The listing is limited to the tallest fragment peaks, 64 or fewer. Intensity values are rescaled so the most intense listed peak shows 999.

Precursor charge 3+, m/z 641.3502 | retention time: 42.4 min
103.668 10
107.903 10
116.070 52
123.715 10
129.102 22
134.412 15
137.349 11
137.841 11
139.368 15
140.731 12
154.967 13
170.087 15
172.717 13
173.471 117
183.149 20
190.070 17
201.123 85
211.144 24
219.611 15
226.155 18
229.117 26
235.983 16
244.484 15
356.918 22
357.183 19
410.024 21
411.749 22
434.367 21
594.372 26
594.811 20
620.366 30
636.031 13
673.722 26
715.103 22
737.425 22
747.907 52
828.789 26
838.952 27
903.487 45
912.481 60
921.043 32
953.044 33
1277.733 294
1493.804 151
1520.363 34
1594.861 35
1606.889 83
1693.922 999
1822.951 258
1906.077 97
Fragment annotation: 1693.922 y14+ | 1277.733 y10+ | 1822.951 y15+ | 1493.804 y12+ | 201.123 a2+ | 1606.889 y13+ | 838.952 y14-NH3++ | 229.117 b2+ | 594.372 y4+ | 411.749 y6++
Candidates, best first:
1. VESITDIRADIDKKYR, probability 90%
Molecular formula: C83H140N24O28 | Precursor error: +1.0 ppm | Intensity explained: 65% | Bond coverage: 7 of 15 | Protein: Lysosome-associated membrane glycoprotein 1 (LAMP1, P11279) | Location: 139-154 | Taxon: Homo sapiens

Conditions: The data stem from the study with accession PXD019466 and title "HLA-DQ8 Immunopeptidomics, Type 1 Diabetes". The material is from Homo sapiens. Conditions of this sample: material: B lymphoblastoid cells (EBV-transformed), HLA-DQ8 immunopurified peptides; extract: anti-HLA-DQ immunoaffinity, acid elution. The spectra come from peptides that were not subjected to protease digestion. MS used: Orbitrap Fusion.